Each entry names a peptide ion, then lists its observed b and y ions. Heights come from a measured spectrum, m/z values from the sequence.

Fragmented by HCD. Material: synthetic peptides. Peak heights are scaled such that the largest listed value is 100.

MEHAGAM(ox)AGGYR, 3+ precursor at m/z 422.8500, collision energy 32
175.119 [24] = y1+
198.106 [1] = y3++
226.616 [1] = y4++
261.090 [4] = b2+
262.135 [1] = y5++
263.608 [2] = b5++
299.126 [2] = b6++
335.652 [2] = y6++
338.182 [6] = y2+
372.644 [4] = b7++
395.204 [28] = y3+
398.149 [15] = b3+
435.200 [11] = y9++
452.225 [100] = y4+
469.186 [6] = b4+
503.730 [1] = y10++
523.262 [88] = y5+
526.208 [19] = b5+
597.245 [68] = b6+
670.298 [2] = y6+
741.335 [1] = y7+
744.280 [8] = b7+
798.356 [2] = y8+
869.393 [2] = y9+

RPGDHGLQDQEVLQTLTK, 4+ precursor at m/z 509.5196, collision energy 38
147.113 [24] = y1+
248.160 [27] = y2+
254.161 [5] = b2+
282.138 [18] = b5++
310.649 [52] = b6++
361.245 [14] = y3+
367.191 [21] = b7++
426.210 [32] = b4+
431.220 [45] = b8++
462.292 [24] = y4+
488.733 [100] = b9++
552.763 [40] = b10++
563.268 [23] = b5+
590.351 [26] = y5+
617.284 [33] = b11++
620.290 [24] = b6+
703.435 [53] = y6+
733.374 [36] = b7+
802.503 [11] = y7+
861.433 [17] = b8+
976.460 [17] = b9+

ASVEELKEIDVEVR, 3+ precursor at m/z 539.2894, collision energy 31
159.076 [29] = b2+
175.119 [17] = y1+
251.653 [5] = y4++
274.187 [27] = y2+
403.230 [18] = y3+
494.277 [17] = y8++
500.271 [7] = b9++
502.298 [26] = y4+
550.819 [29] = y9++
615.340 [26] = y10++
617.325 [53] = y5+
629.314 [6] = b6+
679.862 [100] = y11++
729.396 [80] = y12++
730.409 [33] = y6+
772.912 [49] = y13++
859.452 [42] = y7+
886.452 [17] = b8+
987.547 [20] = y8+

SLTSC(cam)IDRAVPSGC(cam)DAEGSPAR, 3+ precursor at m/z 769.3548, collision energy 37
175.119 [21] = y1+
201.123 [50] = b2+
246.156 [2] = y2+
302.171 [12] = b3+
343.209 [20] = y3+
389.203 [3] = b4+
430.241 [10] = y4+
467.227 [3] = b8++
487.262 [71] = y5+
602.257 [21] = y12++
616.305 [37] = y6+
687.342 [83] = y7+
765.360 [18] = y15++
802.369 [36] = y8+
822.873 [8] = y16++
879.415 [9] = y17++
933.446 [26] = b8+
959.431 [15] = y18++
962.400 [12] = y9+
1002.947 [27] = y19++
1004.483 [46] = b9+
1019.421 [29] = y10+
1053.471 [31] = y20++
1103.551 [35] = b10+
1106.453 [38] = y11+
1203.506 [100] = y12+
1302.574 [3] = y13+
1373.611 [3] = y14+
1619.715 [2] = b15+

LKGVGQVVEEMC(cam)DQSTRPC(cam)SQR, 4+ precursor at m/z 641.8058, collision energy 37
175.119 [76] = y1+
303.178 [16] = y2+
390.210 [16] = y3+
496.241 [37] = y8++
560.270 [94] = y9++
583.356 [32] = b6+
617.783 [48] = y10++
647.293 [46] = y5+
682.425 [61] = b7+
697.799 [68] = y11++
763.319 [58] = y12++
827.840 [58] = y13++
892.361 [100] = y14++
941.896 [21] = y15++
1039.578 [18] = b10+

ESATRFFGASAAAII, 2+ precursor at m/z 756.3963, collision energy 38
132.102 [21] = y1+
217.082 [8] = b2+
245.186 [50] = y2+
288.119 [4] = b3+
448.717 [5] = b8++
484.235 [31] = b9++
527.751 [34] = b10++
545.268 [42] = b5+
563.270 [15] = b11++
692.336 [11] = b6+
839.405 [24] = b7+
896.426 [23] = b8+
967.463 [38] = b9+
1054.495 [39] = b10+
1125.532 [63] = b11+
1196.569 [61] = b12+
1267.607 [100] = b13+

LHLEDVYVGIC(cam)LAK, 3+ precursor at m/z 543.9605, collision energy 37
147.113 [11] = y1+
218.150 [16] = y2+
251.150 [47] = b2+
331.189 [1] = y6++
331.234 [14] = y3+
364.234 [22] = b3+
491.265 [32] = y4+
493.277 [8] = b4+
604.349 [11] = y5+
608.304 [51] = b5+
661.370 [100] = y6+
707.372 [73] = b6+
760.439 [34] = y7+
870.436 [21] = b7+
923.502 [5] = y8+

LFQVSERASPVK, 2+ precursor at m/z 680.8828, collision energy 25
147.113 [57] = y1+
246.181 [3] = y2+
261.160 [30] = b2+
343.234 [70] = y3+
389.218 [51] = b3+
430.266 [17] = y4+
488.287 [12] = b4+
501.303 [4] = y5+
509.769 [8] = b9++
550.807 [100] = y10++
558.296 [19] = b10++
575.319 [5] = b5+
607.830 [10] = b11++
624.341 [59] = y11++
657.404 [22] = y6+
704.361 [5] = b6+
786.447 [13] = y7+
860.462 [6] = b7+
873.479 [71] = y8+
931.500 [15] = b8+
972.547 [60] = y9+
1018.532 [77] = b9+
1100.606 [48] = y10+
1214.653 [74] = b11+

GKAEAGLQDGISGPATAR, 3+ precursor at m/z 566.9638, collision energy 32
175.119 [4] = y1+
186.124 [5] = b2+
246.156 [2] = y2+
257.161 [1] = b3+
258.150 [29] = y5++
286.661 [4] = y6++
314.177 [2] = b7++
330.177 [4] = y7++
347.204 [5] = y3+
386.203 [4] = b4+
418.241 [8] = y4+
435.719 [1] = b9++
457.241 [5] = b5+
464.230 [2] = b10++
514.262 [6] = b6+
515.294 [30] = y5+
520.772 [1] = b11++
564.288 [1] = b12++
572.315 [34] = y6+
592.799 [1] = b13++
627.346 [11] = b7+
641.325 [3] = b14++
657.344 [1] = y14++
659.347 [100] = y7+
755.405 [4] = b8+
757.384 [1] = y16++
772.431 [5] = y8+
829.453 [6] = y9+
870.432 [4] = b9+
927.453 [20] = b10+
944.480 [7] = y10+
1040.537 [4] = b11+
1072.538 [1] = y11+
1127.569 [1] = b12+
1184.591 [1] = b13+

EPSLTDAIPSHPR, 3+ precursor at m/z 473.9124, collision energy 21
205.119 [1] = y3++
227.103 [1] = b2+
248.635 [1] = y4++
272.172 [5] = y2+
297.161 [54] = y5++
314.135 [1] = b3+
353.703 [6] = y6++
389.222 [6] = y7++
446.735 [22] = y8++
496.263 [5] = y4+
497.259 [79] = y9++
553.801 [7] = y10++
593.315 [100] = y5+
597.317 [27] = y11++
643.293 [2] = b6+
706.399 [3] = y6+
714.330 [15] = b7+
777.437 [3] = y7+
827.415 [3] = b8+
892.464 [1] = y8+
993.511 [1] = y9+

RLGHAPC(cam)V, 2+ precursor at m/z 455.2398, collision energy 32
118.086 [4] = y1+
232.640 [17] = b4++
268.159 [24] = b5++
278.117 [27] = y2+
316.685 [9] = b6++
327.214 [4] = b3+
375.170 [56] = y3+
396.700 [17] = b7++
446.207 [3] = y4+
464.273 [39] = b4+
535.310 [100] = b5+
632.363 [2] = b6+
792.393 [5] = b7+

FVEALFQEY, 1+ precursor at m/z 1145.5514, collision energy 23
182.081 [3] = y1+
247.144 [5] = b2+
311.124 [5] = y2+
376.187 [10] = b3+
439.182 [26] = y3+
447.224 [53] = b4+
560.308 [100] = b5+
586.251 [48] = y4+
699.335 [20] = y5+
707.376 [84] = b6+
770.372 [15] = y6+
835.435 [57] = b7+
899.415 [11] = y7+
964.477 [76] = b8+
998.483 [1] = y8+